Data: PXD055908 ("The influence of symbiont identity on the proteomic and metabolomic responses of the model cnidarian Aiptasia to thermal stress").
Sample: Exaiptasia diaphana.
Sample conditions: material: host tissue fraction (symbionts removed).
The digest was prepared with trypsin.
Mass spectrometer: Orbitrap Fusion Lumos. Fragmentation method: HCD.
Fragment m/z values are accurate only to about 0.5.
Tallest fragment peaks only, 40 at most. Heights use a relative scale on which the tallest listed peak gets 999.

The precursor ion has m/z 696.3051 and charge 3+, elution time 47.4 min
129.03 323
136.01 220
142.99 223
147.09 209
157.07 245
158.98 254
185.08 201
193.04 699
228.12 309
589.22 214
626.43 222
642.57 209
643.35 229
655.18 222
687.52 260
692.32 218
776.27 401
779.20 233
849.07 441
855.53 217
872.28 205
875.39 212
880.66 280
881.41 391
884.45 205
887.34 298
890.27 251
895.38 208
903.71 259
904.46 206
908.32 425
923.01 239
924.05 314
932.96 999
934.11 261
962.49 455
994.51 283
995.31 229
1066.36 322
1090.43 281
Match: AVHC[Carbamidomethyl]WPDEAIEENAGTC[Carbamidomethyl]K [90%]
Modifications: carbamidomethylation on C4 and carbamidomethylation on C17
Chemical formula: C87H131N25O31S2
Calculated mass: 2085.8884 Da
Share of listed intensity explained: 24%
Bond coverage: 5 of 17
Protein match: Uncharacterized protein (A0A913WXW1)
Protein positions: 45-62
Matched peaks:
| m/z | ion |
|---|---|
| 147.09 | y1 |
| 779.20 | y7 |
| 908.32 | y8 |
| 1066.36 | b9 |
| 655.18 | b11^2+ |
| 776.27 | b13^2+ |
| 129.03 | y1-H2O |
| 142.99 | a2 |
| 890.27 | y15^2+ or y8-H2O |
| 158.98 | imm W |